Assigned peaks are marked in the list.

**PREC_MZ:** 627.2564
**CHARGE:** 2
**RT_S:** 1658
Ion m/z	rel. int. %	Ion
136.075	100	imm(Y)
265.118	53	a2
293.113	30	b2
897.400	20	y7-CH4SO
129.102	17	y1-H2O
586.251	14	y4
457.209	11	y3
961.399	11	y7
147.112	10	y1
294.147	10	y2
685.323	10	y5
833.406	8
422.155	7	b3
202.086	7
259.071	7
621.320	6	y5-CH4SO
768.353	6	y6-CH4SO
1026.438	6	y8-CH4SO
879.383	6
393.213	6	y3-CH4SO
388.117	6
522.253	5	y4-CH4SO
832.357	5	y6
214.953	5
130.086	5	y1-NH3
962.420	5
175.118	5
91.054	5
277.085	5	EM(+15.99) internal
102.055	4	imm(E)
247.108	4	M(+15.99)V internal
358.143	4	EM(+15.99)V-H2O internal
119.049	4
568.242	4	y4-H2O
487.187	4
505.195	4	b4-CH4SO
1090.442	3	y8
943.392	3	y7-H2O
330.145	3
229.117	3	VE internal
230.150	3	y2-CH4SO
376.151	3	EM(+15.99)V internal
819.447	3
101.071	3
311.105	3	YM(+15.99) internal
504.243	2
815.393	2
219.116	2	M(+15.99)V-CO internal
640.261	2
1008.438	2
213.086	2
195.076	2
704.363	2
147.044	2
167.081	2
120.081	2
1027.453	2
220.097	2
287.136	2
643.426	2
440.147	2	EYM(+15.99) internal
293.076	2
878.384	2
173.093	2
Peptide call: YEEM(+15.99)VEYM(+15.99)K
Probability correct: 99%
Alternatives: -
Error: -0.7 ppm
Matched intensity: 79%
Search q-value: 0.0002
Precursor neutral mass: 1252.498 Da
Residues the ladder does not order: none

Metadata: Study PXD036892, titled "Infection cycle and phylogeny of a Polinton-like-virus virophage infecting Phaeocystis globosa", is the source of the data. Viral lysates: SDS lysis, SDS-PAGE and in-gel trypsin digestion, 60 min gradient. Cells: SDS lysis, bead beating and sonication, S-Trap in-solution trypsin digestion, 120 min gradient. Nano-LC-MS/MS on Q Exactive Plus or HF, positive mode, data-dependent HCD. Recorded for this sample: method: Q Exactive HF. Enzyme: trypsin. Fragmentation | HCD.